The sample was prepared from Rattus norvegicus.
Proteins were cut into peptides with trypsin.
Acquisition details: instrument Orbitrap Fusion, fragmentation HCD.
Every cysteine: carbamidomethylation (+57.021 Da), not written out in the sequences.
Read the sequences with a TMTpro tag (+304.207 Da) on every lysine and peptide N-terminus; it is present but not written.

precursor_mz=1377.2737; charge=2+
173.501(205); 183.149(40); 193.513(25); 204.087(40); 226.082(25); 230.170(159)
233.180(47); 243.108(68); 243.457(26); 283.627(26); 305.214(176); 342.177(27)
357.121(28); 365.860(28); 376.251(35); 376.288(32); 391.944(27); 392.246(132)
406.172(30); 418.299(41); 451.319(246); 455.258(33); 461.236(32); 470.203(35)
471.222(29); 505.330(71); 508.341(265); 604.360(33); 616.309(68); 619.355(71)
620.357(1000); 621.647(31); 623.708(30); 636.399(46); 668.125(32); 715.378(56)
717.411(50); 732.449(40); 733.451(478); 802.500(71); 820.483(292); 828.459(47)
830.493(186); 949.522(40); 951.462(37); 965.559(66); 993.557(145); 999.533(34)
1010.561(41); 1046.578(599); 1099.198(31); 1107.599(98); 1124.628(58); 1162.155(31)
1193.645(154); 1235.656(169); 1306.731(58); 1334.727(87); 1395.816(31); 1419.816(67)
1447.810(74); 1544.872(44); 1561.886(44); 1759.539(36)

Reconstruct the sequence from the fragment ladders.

The neutral mass calculated from the precursor m/z 1377.2737 and charge 2+ is 2752.533 Da.

y series, C-terminal end first, starting from the mass of water plus a proton (19.018):
y1 451.319: +432.301 = K(+304.21)
y2 508.341: +57.022 = G
y3 636.399: +128.058 = Q
y4 733.451: +97.052 = P
y5 820.483: +87.032 = S
y6 949.522: +129.039 = E
y7 1046.578: +97.056 = P
y8 1193.645: +147.067 = F
y9 1306.731: +113.086 = L/I
y10 1419.816: +113.085 = L/I
From: last y ion; to: whole peptide (MH+); difference: 1333.72 = a gap, left open

b ladder as read from the N-terminus, with a proton (1.007) as the base:
b1 392.246: +391.239 = S with the terminal +304.21
b2 505.330: +113.084 = L/I
b3 620.357: +115.027 = D
b4 717.411: +97.054 = P
b5 830.493: +113.082 = L/I
b6 993.557: +163.064 = Y
b7 1107.599: +114.042 = N
b8 1235.656: +128.057 = Q
b9 1334.727: +99.071 = V
b10 1447.810: +113.083 = L/I

It matches SLDPLYNQVLLFPESPQGK, which is 2752.530 Da by calculation. These steps cannot tell L from I.

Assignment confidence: high
Fragment ions:
  243.11 int(NQ)
  305.21 tag ion
  342.18 int(NQV)
  392.25 b1
  406.17 int(YNQ)
  451.32 y1
  455.26 int(NQVL)
  505.33 b2
  508.34 y2
  616.31 int(PLYNQ)
  620.36 b3
  636.40 y3
  715.38 int(PLYNQV)
  717.41 b4
  733.45 y4
  802.50 a5
  820.48 y5
  830.49 b5
  949.52 y6
  965.56 a6
  993.56 b6
  1010.56 y15-NH3++
  1046.58 y7
  1107.60 b7
  1193.65 y8
  1235.66 b8
  1306.73 y9
  1334.73 b9
  1419.82 y10
  1447.81 b10